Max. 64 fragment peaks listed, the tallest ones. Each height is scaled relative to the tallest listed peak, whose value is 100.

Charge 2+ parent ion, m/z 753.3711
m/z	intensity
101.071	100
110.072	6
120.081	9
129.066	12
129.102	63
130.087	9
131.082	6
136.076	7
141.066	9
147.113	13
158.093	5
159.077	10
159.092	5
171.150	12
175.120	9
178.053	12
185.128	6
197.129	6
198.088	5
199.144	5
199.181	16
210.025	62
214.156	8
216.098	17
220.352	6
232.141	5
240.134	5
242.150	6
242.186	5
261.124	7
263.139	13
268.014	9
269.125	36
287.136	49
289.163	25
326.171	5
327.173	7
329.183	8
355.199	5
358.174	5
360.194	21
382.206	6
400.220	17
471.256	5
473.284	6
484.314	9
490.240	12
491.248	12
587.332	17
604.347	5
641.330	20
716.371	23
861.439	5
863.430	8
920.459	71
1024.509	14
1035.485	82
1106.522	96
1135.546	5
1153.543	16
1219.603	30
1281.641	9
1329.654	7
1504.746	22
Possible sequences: {"ASQLADGFENLAGGR": "confident"}
PTMs: none | Chemical formula: C63H100N20O23 | Theoretical neutral mass: 1504.7270 Da | Bonds covered: 12 of 14 | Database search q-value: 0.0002 | Neutral mass: 1504.728 Da | Order not fixed by the main ion series: A1-S2, L11-A12
Peak identities:
m/z 175.120: y(1)
m/z 232.141: y(2)
m/z 289.163: y(3)
m/z 473.284: y(5)
m/z 587.332: y(6)
m/z 716.371: y(7)
m/z 863.430: y(8)
m/z 920.459: y(9)
m/z 1035.485: y(10)
m/z 1106.522: y(11)
m/z 1219.603: y(12)
m/z 159.077: b(2)
m/z 287.136: b(3)
m/z 400.220: b(4)
m/z 471.256: b(5)
m/z 158.093: y(1)-NH3
m/z 1329.654: y(13)-H2O
m/z 141.066: b(2)-H2O
m/z 269.125: b(3)-H2O
m/z 382.206: b(4)-H2O
m/z 131.082: a(2)
m/z 129.066: int. AG
m/z 185.128: int. LA
m/z 198.088: int. SQ-H2O
m/z 214.156: int. QL-CO
m/z 216.098: int. SQ
m/z 242.150: int. QL
m/z 329.183: int. SQL
m/z 101.071: imm. Q
m/z 120.081: imm. F

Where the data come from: Proteins were cut into peptides with trypsin. The peptides were measured on Orbitrap Fusion. These are deconvoluted peaks, so an ion of higher charge, the precursor included, can appear at its 1+ m/z.